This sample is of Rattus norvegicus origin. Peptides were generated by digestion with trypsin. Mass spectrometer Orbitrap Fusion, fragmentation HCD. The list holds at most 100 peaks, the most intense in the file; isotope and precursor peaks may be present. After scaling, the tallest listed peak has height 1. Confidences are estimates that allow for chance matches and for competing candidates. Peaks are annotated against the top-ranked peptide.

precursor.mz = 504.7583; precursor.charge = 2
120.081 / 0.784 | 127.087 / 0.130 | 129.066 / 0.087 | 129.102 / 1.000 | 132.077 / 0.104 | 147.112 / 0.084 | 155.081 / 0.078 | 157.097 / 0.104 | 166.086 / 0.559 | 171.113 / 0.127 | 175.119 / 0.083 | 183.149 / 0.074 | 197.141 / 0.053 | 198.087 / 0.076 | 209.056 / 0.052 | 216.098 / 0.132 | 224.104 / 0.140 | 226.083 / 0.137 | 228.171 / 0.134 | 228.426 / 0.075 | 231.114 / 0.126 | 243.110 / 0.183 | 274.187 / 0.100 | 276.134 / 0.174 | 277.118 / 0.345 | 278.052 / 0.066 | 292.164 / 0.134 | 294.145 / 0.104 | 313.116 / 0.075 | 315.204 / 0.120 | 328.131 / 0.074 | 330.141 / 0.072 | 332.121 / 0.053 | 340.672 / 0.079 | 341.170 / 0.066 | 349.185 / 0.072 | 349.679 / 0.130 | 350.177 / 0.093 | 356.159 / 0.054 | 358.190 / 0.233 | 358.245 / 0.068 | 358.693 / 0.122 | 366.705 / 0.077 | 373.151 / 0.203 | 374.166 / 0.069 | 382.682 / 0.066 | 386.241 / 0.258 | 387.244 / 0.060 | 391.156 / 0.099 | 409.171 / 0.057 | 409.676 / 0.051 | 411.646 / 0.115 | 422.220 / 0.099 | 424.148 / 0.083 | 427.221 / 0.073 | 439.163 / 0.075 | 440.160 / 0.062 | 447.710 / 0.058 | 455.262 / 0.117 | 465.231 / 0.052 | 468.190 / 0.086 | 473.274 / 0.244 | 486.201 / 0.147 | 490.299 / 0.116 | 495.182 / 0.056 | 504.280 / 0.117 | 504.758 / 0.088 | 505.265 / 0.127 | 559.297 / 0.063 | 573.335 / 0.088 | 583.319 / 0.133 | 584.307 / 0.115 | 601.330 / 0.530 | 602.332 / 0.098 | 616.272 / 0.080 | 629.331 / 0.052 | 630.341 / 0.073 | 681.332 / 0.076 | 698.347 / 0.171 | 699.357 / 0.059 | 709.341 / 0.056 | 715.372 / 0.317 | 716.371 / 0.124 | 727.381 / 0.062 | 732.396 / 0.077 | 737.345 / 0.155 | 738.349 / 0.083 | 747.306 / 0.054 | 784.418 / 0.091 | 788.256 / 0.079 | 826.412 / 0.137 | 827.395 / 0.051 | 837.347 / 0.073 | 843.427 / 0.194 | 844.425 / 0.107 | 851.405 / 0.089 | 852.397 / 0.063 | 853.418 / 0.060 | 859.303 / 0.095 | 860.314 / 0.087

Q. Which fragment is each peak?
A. y1 166.09; y2 294.15; b2 228.17; b3 315.20; b4 386.24; b5 473.27; b6 601.33; b7 715.37; b7²⁺ 358.19; b8 843.43; b8²⁺ 422.22; y2-H2O 276.13; y2-NH3 277.12; y3-NH3 391.16; b5-H2O 455.26; b6-H2O 583.32; b6-NH3 584.31; b6-H2O²⁺ 292.16; b7-NH3 698.35; b7-H2O²⁺ 349.19; b7-NH3²⁺ 349.68; b8-NH3 826.41; a4 358.25; a6 573.34; precursor²⁺ 504.76; internal SQ-H2O 198.09; internal SQ 216.10; internal QN 243.11; internal SQN 330.14; internal SASQ 374.17; imm F 120.08; b7-NH3²⁺ iso1 350.18; b7²⁺ iso1 358.69; b4 iso1 387.24; b6 iso1 602.33; b7-NH3 iso1 699.36; b7 iso1 716.37; b8 iso1 844.43

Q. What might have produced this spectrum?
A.
1. KVSASQNQF: 99%

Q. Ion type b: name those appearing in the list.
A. b2, b3, b4, b5, b6, b7 and b8.

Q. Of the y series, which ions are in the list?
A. y1 and y2.